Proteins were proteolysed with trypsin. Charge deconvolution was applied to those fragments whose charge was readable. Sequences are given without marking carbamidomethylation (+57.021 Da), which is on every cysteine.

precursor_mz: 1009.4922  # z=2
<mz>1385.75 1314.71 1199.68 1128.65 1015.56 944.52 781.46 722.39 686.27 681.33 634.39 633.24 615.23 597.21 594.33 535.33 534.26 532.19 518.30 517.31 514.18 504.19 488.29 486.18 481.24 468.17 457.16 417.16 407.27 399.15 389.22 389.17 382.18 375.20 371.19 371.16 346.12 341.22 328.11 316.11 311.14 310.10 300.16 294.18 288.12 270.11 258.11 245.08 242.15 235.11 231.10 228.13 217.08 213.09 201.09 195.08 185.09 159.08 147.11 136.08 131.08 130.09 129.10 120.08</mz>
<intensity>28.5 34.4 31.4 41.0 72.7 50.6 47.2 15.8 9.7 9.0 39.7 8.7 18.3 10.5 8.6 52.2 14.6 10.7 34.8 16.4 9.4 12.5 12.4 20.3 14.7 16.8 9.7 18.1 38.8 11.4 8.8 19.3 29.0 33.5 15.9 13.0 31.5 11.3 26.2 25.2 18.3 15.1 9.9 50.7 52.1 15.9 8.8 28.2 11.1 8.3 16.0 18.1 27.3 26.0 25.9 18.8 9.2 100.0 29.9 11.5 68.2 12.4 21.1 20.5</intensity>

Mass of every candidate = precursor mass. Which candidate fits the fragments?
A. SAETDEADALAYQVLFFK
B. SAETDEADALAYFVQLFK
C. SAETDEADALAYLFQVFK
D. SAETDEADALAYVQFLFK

The peptide is SAETDEADALAYFVQLFK (B). b and y ions with a match: 14 for A, 17 for B, 14 for C and 15 for D.

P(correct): 0.99
Annotated peaks:
147.11	y1
294.18	y2
407.27	y3
535.33	y4
634.39	y5
781.46	y6
944.52	y7
1015.56	y8
1128.65	y9
1199.68	y10
1314.71	y11
1385.75	y12
159.08	b2
288.12	b3
389.17	b4
504.19	b5
633.24	b6
129.10	y1-H2O
130.09	y1-NH3
517.31	y4-H2O
518.30	y4-NH3
270.11	b3-H2O
371.16	b4-H2O
486.18	b5-H2O
615.23	b6-H2O
686.27	b7-H2O
131.08	a2
201.09	int. AE
213.09	int. ET-H2O
217.08	int. TD
228.13	int. VQ
231.10	int. ET
235.11	int. AY
242.15	int. QL
245.08	int. DE
258.11	int. ADA
300.16	int. DAL
311.14	int. YF
316.11	int. DEA
328.11	int. ETD-H2O
341.22	int. VQL
346.12	int. ETD
371.19	int. ADAL
375.20	int. FVQ
382.18	int. AYF
389.22	int. QLF
417.16	int. AETD
481.24	int. AYFV
488.29	int. FVQL
120.08	immonium F
136.08	immonium Y